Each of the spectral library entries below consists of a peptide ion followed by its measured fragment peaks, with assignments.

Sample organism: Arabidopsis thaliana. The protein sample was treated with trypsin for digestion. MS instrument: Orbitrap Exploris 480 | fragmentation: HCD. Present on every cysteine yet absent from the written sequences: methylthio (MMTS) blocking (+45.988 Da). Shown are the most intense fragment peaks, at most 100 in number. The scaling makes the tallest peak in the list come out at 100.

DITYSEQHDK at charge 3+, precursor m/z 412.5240
{120.081, 2}
{129.103, 12} (y1-H2O+)
{130.087, 4} (y1-NH3+)
{133.061, 2}
{136.076, 24} (Y immonium)
{141.103, 7}
{147.113, 7} (y1+)
{156.102, 10}
{157.061, 2}
{175.072, 3}
{175.119, 2}
{183.114, 5}
{184.098, 2}
{189.087, 2} (internal-SE-CO)
{192.103, 2}
{193.098, 3}
{200.762, 2}
{201.124, 100} (a2+)
{203.067, 5}
{217.082, 2} (internal-SE)
{219.113, 3}
{219.695, 1}
{223.109, 3} (internal-YS-CO)
{227.289, 8}
{227.305, 5}
{229.119, 8} (b2+)
{237.124, 68} (internal-TY-CO)
{239.399, 1}
{240.135, 2}
{244.131, 2} (y2-H2O+)
{246.569, 2}
{249.100, 2}
{251.104, 3} (internal-YS)
{253.094, 3} (internal-HD)
{258.143, 1}
{262.141, 6} (y2+)
{265.120, 5} (internal-TY)
{269.826, 2}
{276.156, 2}
{284.161, 3}
{311.172, 9}
{312.156, 18} (b3-H2O+)
{329.183, 8}
{372.171, 4} (y6++)
{381.150, 2}
{381.647, 3}
{390.651, 5}
{395.173, 2}
{399.201, 11} (y3+)
{445.193, 2} (y7-NH3++)
{453.703, 6} (y7++)
{482.199, 3} (internal-SEQH)
{504.228, 2} (y8++)
{509.247, 4} (y4-H2O+)
{510.233, 3} (y4-NH3+)
{527.259, 5} (y4+)
{552.268, 2}
{570.308, 3}
{574.297, 2}
{597.226, 9}
{615.242, 3}
{623.305, 4}
{656.302, 6} (y5+)
{680.269, 2}
{725.325, 3} (y6-H2O+)
{726.314, 2} (y6-NH3+)
{743.333, 47} (y6+)
{829.438, 2}
{906.401, 6} (y7+)
Estimated confidence: 99%